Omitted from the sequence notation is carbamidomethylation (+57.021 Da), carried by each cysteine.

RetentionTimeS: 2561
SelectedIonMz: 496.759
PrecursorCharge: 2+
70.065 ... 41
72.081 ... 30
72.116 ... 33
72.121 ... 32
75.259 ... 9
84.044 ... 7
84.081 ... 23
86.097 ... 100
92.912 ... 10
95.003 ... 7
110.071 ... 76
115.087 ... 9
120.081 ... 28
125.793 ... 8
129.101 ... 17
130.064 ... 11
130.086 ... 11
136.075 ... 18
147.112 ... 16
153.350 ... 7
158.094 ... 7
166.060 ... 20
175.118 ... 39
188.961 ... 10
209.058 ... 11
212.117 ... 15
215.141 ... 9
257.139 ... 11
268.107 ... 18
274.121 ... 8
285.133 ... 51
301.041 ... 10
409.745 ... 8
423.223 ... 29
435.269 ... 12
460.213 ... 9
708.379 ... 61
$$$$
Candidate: FHCLFLR [fairly high, 95%]
PTMs: only the fixed ones
Elemental formula: C47H69N13O9S
Calculated mass: 991.5062 Da
Share of listed intensity explained: 51%
Bonds covered: 4 of 6
Protein: DNA 3'-5' helicase (NITMOv2_2264, A0A0K2GCJ6)
Species: Nitrospira moscoviensis
Precursor neutral mass: 991.503 Da
Residues whose order the peaks leave open: C3-L4, F5-L6
Fragment assignments: 86.097 imm L/I, 110.071 imm H, 708.379 y5, 285.133 b2, 175.118 y1, 423.223 y6^2, 120.081 imm F, 435.269 y3, 257.139 a2, 274.121 internal-CL, 158.094 y1-NH3

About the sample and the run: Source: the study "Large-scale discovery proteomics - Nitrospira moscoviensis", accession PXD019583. The sample was obtained from Nitrospira moscoviensis. Experimental condition: run type: fraction series; strain: M-1; genome: NZ_CP011801.1; material: cells; medium: NOB mineral salts medium with nitrite; setting: membrane bioreactor, steady state; extract: soluble protein fraction, high pH reversed-phase fractionated; fraction: high pH fraction 8. Protein cleavage by trypsin. The peptides were measured on Q Exactive.